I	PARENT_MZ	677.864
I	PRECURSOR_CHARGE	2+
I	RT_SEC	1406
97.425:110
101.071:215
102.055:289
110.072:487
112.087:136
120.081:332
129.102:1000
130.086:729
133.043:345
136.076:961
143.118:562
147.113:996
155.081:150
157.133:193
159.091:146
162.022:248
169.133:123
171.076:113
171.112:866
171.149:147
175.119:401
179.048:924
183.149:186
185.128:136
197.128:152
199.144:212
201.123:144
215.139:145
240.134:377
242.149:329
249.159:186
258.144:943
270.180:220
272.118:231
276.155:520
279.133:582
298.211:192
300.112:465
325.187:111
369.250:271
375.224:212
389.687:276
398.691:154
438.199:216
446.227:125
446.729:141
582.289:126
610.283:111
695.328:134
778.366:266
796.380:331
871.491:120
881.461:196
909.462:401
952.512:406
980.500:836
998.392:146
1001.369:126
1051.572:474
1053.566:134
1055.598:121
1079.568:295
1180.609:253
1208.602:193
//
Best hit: C(pyrocam)RPINATLAVEK 0.75
Measured neutral mass: 1353.713 Da
Peaks accounted for: immonium E at 102.055; immonium R-NH3 at 112.087; y1-H2O at 129.102; y1-NH3 at 130.086; y1 at 147.113; y2-H2O at 258.144; a2 at 272.118; y2 at 276.155; b2 at 300.112; int PIN at 325.187; y3 at 375.224; b7-H2O++ at 389.687; b7++ at 398.691; b8-H2O++ at 446.227; b8-NH3++ at 446.729; b6 at 695.328; b7-H2O at 778.366; b7 at 796.380; a8 at 881.461; b8 at 909.462; b9 at 980.500; a10 at 1051.572; y10 at 1055.598; b10 at 1079.568; a11 at 1180.609; b11 at 1208.602

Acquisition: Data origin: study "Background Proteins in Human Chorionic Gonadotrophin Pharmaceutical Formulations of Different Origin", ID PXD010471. This one is from Homo sapiens. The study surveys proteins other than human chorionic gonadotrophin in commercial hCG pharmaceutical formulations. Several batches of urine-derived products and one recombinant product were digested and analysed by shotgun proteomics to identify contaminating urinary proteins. The proteins underwent trypsin digestion. Which instrument and fragmentation? Q Exactive and HCD.